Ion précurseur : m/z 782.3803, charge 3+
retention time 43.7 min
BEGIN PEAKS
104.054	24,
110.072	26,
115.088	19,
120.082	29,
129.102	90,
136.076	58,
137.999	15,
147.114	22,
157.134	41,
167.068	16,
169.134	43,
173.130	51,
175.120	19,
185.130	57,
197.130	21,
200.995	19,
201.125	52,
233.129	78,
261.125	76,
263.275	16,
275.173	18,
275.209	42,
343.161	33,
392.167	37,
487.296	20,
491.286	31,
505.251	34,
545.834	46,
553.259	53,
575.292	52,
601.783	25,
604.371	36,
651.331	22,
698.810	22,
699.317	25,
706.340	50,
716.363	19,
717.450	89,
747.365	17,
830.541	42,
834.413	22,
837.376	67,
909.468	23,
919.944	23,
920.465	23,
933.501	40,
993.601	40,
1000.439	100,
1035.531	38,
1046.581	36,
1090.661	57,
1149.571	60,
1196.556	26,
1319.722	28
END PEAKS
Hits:
1. ALMDTLDKFNPVYMMANSGAR | 90%
Mods: none
Chemical formula: C101H161N27O31S3
Matched intensity: 30%
Bond coverage: 8 of 20
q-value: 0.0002
Neutral mass: 2344.119 Da
Stretches of unproven order: A1-L2, M3-F9, P11-V12, A16-A20
Ions assigned:
mz,ion
175.120,y1
575.292,y6
706.340,y7
837.376,y8
1000.439,y9
1196.556,y11
185.130,b2
1035.531,b9
1149.571,b10
157.134,a2
104.054,immonium M
120.082,immonium F
136.076,immonium Y

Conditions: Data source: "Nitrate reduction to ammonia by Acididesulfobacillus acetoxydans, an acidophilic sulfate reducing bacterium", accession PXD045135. The specimen is from Acididesulfobacillus acetoxydans. Conditions of this sample: strain: DSM 29876; material: cells; medium: anoxic basal medium with glycerol and yeast extract; time: mid-exponential phase; treatment: nitrate as electron acceptor (20 mM nitrate). The protein sample was treated with trypsin for digestion. Instrument used: Orbitrap Exploris 480. Fragmentation used: HCD.